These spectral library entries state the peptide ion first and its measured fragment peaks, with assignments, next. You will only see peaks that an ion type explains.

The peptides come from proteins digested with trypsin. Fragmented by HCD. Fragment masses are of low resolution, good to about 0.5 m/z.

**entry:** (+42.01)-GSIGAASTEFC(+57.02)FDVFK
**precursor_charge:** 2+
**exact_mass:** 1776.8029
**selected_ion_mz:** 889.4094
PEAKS
147.1 <193> <y1>
159.0 <314> <a2>
169.1 <293> <b2-H2O>
187.1 <238> <b2>
282.1 <212> <b3-H2O>
294.2 <389> <y2>
300.1 <542> <b3>
357.1 <1000> <b4>
358.1 <262> <b4 isotope>
410.3 <167> <b5-H2O>
428.1 <308> <b5>
816.4 <310> <b9>
962.3 <260> <y7>
1091.5 <221> <y8>
Reliability: very strong

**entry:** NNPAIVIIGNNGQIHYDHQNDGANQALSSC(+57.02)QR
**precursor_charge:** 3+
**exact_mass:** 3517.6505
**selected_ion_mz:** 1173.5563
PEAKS
212.0 <299> <b2-NH3>
229.0 <447> <b2>
309.0 <286> <b3-NH3>
326.2 <498> <b3>
369.1 <222> <a4>
380.1 <688> <b4-NH3>
397.1 <651> <b4>
482.2 <151> <a5>
510.2 <479> <b5>
592.3 <301> <b6-NH3>
609.3 <451> <b6>
637.1 <208> <y5>
821.3 <206> <y7>
949.3 <147> <y8>
1050.9 <180> <y18²⁺>
1107.5 <198> <y19²⁺ or b20²⁺>
1191.5 <1000> <y11>
1192.5 <513> <y11 isotope>
1200.4 <153> <y21²⁺>
1314.5 <265> <y23²⁺>
1342.5 <623> <y24²⁺>
1399.5 <342> <y25²⁺>
1420.6 <207> <y13>
1421.5 <167> <y13 isotope>
1456.0 <694> <y26²⁺>
1505.6 <481> <y27²⁺>
1548.6 <179> <y14>
1562.0 <286> <y28²⁺>
1685.7 <314> <y15>
1686.6 <198> <y15 isotope>
1800.6 <144> <y16>
1801.7 <177> <y16 isotope>
Reliability: very strong

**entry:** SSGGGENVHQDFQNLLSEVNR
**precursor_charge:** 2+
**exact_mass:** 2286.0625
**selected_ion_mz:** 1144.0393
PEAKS
175.2 <217> <y1 or b2>
204.0 <449> <a3>
345.9 <329> <b5>
388.2 <281> <y3>
475.2 <219> <b6>
604.2 <496> <y5>
660.2 <318> <a8>
717.3 <503> <y6>
825.2 <230> <b9>
830.5 <422> <y7>
850.4 <207> <y14²⁺>
944.4 <621> <y8>
945.5 <226> <y8 isotope>
1050.3 <240> <b11-H2O>
1068.4 <473> <b11>
1072.5 <264> <y9>
1091.5 <204> <y20-H2O²⁺>
1135.0 <458> <prec-H2O²⁺>
1219.6 <742> <y10>
1220.6 <604> <y10 isotope>
1334.6 <984> <y11>
1445.6 <649> <y12-NH3>
1446.5 <351> <y12-NH3 isotope>
1462.6 <580> <y12>
1463.5 <525> <y12 isotope>
1599.7 <914> <y13>
1600.8 <1000> <y13 isotope>
1698.7 <201> <y14>
Reliability: very strong